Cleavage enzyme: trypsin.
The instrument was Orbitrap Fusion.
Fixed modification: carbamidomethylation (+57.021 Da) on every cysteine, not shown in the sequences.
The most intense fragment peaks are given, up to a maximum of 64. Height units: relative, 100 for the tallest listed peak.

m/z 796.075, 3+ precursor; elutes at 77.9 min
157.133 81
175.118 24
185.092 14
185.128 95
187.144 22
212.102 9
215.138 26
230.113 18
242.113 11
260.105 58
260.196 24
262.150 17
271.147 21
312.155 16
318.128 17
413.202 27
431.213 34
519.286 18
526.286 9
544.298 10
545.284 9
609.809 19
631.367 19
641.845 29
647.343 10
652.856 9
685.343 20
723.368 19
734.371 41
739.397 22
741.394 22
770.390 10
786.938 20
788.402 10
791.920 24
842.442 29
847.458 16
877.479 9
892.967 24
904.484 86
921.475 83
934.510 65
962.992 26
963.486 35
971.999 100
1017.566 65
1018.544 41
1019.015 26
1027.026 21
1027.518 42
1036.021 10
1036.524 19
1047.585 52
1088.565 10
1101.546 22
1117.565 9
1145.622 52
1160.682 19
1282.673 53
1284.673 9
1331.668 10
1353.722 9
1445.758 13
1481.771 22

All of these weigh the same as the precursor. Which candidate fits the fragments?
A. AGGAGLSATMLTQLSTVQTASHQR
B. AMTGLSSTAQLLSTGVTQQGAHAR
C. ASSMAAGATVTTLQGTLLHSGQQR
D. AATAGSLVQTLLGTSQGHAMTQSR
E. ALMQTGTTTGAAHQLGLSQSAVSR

E - ALMQTGTTTGAAHQLGLSQSAVSR. Matched b and y ions per candidate: 2 for A, 1 for B, 2 for C, 4 for D and 23 for E.

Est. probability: 0.99
Interpreted peaks: {"175.118": "y_1+ +R", "262.150": "y_2+ +S", "519.286": "y_5+ +SAV", "647.343": "y_6+ +Q", "734.371": "y_7+ +S", "847.458": "y_8+ +L", "904.484": "y_9+ +G", "1017.566": "y_10+ +L", "1145.622": "y_11+ +Q", "1282.673": "y_12+ +H", "641.845": "y_12++", "1353.722": "y_13+ +A", "1481.771": "y_15+ +GA", "741.394": "y_15++", "791.920": "y_16++ +T", "842.442": "y_17++ +T", "892.967": "y_18++ +T", "921.475": "y_19++ +G", "971.999": "y_20++ +T", "1036.021": "y_21++ +Q", "1101.546": "y_22++ +M", "185.128": "b_2+ +AL", "770.390": "b_16++", "962.992": "y_20-H2O++", "963.486": "y_20-NH3++", "1027.026": "y_21-H2O++", "1027.518": "y_21-NH3++", "157.133": "a_2+", "212.102": "int QT-H2O", "230.113": "int QT", "260.105": "int MQ", "1036.524": "y_21++ isotope"}
Likely also present: ITDTLLGHEHTLLK, charge 2, m/z 795.95; its peaks: b_2+ 215.138, y_2+ 260.196, b_4+ 431.213, b_5+ 544.298, y_8+ 934.510, y_9+ 1047.585, b_10+ 1117.565, y_10+ 1160.682